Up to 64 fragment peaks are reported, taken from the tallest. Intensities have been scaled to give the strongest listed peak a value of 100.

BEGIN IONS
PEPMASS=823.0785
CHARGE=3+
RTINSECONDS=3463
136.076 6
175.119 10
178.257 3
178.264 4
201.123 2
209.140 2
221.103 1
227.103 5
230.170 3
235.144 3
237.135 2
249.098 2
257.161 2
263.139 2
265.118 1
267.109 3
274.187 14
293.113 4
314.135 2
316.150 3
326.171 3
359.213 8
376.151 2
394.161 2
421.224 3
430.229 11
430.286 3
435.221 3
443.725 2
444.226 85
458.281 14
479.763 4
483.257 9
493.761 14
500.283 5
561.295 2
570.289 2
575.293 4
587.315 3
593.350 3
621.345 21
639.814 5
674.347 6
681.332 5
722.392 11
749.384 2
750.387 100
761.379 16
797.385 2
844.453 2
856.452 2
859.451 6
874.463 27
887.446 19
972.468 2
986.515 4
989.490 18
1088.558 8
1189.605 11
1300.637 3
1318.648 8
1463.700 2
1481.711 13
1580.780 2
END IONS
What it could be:
#1 [TMT6plex]-EVYEHVYETVDISSSPEVR (confidence 99%)
PTMs: a TMT 6/10/11-plex tag on the N-terminus
Formula: C106[13C]4H168N25[15N]O38
Monoisotopic mass: 2466.2117 Da
Error: +0.8 ppm
Explained intensity: 94%
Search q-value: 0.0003
Taxon: Cricetulus griseus
Precursor neutral mass: 2466.214 Da
Annotated peaks: 136.076: Y immonium, 175.119: y1, 201.123: internal TV, 209.140: internal HV-28, 227.103: internal PE, 230.170: whole tag, 235.144: internal VY-28, 237.135: internal HV, 249.098: internal EH-18, 257.161: y2-17, 263.139: internal VY, 265.118: internal YE-28, 267.109: internal EH, 274.187: y2, 293.113: internal YE, 314.135: internal SPE, 316.150: internal TVD, 326.171: internal PEV, 359.213: b1, 376.151: internal YET-18, 394.161: internal YET, 430.286: a2, 435.221: b5-18^2, 444.226: b5^2, 458.281: b2, 483.257: y4-17, 493.761: b6^2, 500.283: y4, 570.289: y5-17, 575.293: b7^2, 587.315: y5, 593.350: a3, 621.345: b3, 639.814: b8^2, 674.347: y6, 681.332: b9-18^2, 722.392: a4, 750.387: b4, 761.379: y7, 797.385: b11^2, 856.452: y8-18, 859.451: a5, 874.463: y8, 887.446: b5, 972.468: y9-17, 986.515: b6, 989.490: y9, 1088.558: y10, 1189.605: y11, 1300.637: y12-18, 1318.648: y12, 1463.700: y13-18, 1481.711: y13, 1580.780: y14

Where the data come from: This sample is of Cricetulus griseus origin. The peptides result from digestion with trypsin. Fragmentation by HCD; spectra measured on Orbitrap Fusion Lumos.